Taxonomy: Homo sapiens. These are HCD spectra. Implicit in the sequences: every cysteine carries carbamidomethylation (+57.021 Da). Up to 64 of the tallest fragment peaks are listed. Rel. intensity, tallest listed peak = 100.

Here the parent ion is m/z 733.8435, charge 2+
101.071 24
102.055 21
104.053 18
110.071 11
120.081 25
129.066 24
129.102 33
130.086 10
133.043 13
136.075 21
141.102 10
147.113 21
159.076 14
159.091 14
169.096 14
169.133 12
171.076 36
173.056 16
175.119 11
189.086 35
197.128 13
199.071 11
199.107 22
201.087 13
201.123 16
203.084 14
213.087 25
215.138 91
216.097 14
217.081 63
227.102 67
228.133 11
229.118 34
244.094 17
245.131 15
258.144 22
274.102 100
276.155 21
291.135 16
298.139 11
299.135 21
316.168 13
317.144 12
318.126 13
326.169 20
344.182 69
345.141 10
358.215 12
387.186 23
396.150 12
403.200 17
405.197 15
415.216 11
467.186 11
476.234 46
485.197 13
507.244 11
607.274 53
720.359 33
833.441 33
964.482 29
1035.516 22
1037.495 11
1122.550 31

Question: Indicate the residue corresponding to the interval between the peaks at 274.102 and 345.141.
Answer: The residue matching the gap of 71.039 is alanine (A), residue mass 71.037.

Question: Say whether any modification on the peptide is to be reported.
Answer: No, none.

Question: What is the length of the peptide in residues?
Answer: Number of residues: 14.

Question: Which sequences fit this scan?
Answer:
  TDGASAMLIMAEEK, firm

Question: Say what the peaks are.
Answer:
101.071	int. GA-CO
102.055	imm E
104.053	imm M
129.066	int. GA
129.102	y1-H2O
130.086	y1-NH3
147.113	y1
159.076	int. AS
173.056	int. DG
189.086	a2
199.071	b2-H2O
201.087	int. AE
203.084	int. AM
216.097	int. GAS
217.081	b2
244.094	int. DGA
245.131	int. ML
258.144	y2-H2O
274.102	b3
276.155	y2
316.168	int. AML
317.144	a4
345.141	b4
358.215	int. MLI
387.186	y3-H2O
403.200	int. SAML
405.197	y3
476.234	y4
485.197	b6-H2O
607.274	y5
720.359	y6
833.441	y7
964.482	y8
1035.516	y9
1122.550	y10